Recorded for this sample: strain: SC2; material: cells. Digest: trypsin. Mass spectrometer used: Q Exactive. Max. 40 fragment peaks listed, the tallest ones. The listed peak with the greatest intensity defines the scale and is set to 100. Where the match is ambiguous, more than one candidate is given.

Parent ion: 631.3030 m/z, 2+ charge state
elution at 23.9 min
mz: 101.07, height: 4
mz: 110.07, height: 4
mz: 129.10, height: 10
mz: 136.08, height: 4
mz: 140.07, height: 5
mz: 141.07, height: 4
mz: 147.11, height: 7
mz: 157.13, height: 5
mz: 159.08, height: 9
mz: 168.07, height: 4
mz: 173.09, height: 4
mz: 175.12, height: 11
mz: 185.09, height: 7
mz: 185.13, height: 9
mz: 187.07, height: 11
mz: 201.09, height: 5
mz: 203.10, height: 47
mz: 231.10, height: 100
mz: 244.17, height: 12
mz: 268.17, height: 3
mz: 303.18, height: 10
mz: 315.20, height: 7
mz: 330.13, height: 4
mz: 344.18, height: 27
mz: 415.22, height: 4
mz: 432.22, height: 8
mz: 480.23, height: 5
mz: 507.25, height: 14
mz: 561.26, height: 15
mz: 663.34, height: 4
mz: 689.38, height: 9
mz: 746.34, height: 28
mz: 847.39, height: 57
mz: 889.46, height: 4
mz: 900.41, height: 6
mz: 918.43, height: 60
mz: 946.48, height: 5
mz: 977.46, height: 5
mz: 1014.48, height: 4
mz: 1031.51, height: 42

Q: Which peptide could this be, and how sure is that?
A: TELATNAEEGAR
Conf.: high, 99%
Alternative assignments: nothing close

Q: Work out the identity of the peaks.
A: 175.12: y1, 303.18: y3, 432.22: y4, 561.26: y5, 746.34: y7, 847.39: y8, 918.43: y9, 1031.51: y10, 231.10: b2, 344.18: b3, 415.22: b4, 900.41: y9-H2O, 1014.48: y10-NH3, 507.25: y10-H2O^2, 203.10: a2, 157.13: LA-CO internal, 159.08: EG-CO internal, 173.09: AT internal, 185.13: LA internal, 187.07: EG internal, 201.09: AE internal, 330.13: AEE internal

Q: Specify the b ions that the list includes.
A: b2, b3 and b4.

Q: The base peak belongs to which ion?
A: The peak at m/z 231.10 belongs to b2, i.e. the first 2 residues (TE), charge 1+.

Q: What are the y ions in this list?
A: y1, y3, y4, y5, y7, y8, y9 and y10.